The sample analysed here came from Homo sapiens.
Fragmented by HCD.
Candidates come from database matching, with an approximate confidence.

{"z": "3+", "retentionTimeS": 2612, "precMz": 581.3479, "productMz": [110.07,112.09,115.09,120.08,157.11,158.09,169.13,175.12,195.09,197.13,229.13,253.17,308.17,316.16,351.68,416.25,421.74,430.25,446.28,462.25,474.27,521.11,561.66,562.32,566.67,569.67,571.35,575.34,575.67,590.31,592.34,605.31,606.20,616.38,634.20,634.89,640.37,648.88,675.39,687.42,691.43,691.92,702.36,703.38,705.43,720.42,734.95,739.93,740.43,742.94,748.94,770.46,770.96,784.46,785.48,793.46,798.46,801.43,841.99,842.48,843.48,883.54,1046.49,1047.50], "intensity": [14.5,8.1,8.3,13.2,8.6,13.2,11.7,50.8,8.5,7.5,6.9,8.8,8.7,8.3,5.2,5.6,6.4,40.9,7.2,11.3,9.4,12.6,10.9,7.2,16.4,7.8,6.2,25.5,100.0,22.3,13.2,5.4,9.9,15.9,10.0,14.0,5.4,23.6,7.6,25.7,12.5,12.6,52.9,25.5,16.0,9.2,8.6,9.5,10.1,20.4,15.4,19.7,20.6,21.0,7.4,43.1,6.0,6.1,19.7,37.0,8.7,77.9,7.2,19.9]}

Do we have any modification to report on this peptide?
None to report.

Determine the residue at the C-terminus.
R, arginine.

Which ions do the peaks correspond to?
y1 = 175.12, y4 = 446.28, y6 = 616.38, y7 = 687.42, y9 = 883.54, y14^2 = 742.94, y15^2 = 793.46, b3^2 = 158.09, b4 = 462.25, b5 = 590.31, b7^2 = 430.25, b11^2 = 592.34, b12^2 = 648.88, b13^2 = 705.43, b14^2 = 748.94, b15^2 = 784.46, y1-H2O = 157.11, y2-NH3 = 229.13, y3-NH3 = 316.16, b7-NH3^2 = 421.74, b12-NH3^2 = 640.37, b14-H2O^2 = 739.93, b14-NH3^2 = 740.43, prec-H2O^3 = 575.34, prec-NH3^3 = 575.67, PV-CO internal = 169.13, PV internal = 197.13, R-NH3 immonium = 112.09, F immonium = 120.08

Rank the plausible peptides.
RTGFQLRPVAGLLSAR - confident, 99%

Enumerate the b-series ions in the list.
b3, b4, b5, b7, b11, b12, b13, b14 and b15.

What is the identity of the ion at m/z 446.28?
m/z 446.28 is labelled y4, which refers to the last 4 residues (LSAR), charge 1+.